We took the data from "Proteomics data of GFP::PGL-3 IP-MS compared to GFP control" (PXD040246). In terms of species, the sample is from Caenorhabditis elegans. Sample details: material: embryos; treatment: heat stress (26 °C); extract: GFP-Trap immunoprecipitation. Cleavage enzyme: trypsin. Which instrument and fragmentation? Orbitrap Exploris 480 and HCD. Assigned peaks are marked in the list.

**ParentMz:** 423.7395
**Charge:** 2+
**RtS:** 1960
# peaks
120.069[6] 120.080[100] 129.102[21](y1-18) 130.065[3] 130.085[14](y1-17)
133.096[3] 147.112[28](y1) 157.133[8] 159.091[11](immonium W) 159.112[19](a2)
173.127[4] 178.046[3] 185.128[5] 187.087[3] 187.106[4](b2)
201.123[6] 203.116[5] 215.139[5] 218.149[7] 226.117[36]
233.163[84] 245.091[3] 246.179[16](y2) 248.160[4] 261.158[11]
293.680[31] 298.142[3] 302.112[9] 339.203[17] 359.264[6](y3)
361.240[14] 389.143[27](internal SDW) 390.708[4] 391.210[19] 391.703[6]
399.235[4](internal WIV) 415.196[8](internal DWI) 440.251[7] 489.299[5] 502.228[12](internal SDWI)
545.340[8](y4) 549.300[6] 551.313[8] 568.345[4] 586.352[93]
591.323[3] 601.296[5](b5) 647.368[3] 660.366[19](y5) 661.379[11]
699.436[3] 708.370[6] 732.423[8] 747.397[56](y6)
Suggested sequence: VSDWIVK
Assignment confidence: firm
Runners-up: n/a
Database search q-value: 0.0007 | Protein: GTF3C1 extended winged-helix domain-containing protein (tftc-1, U4PBT1) | Neutral mass: 845.464 Da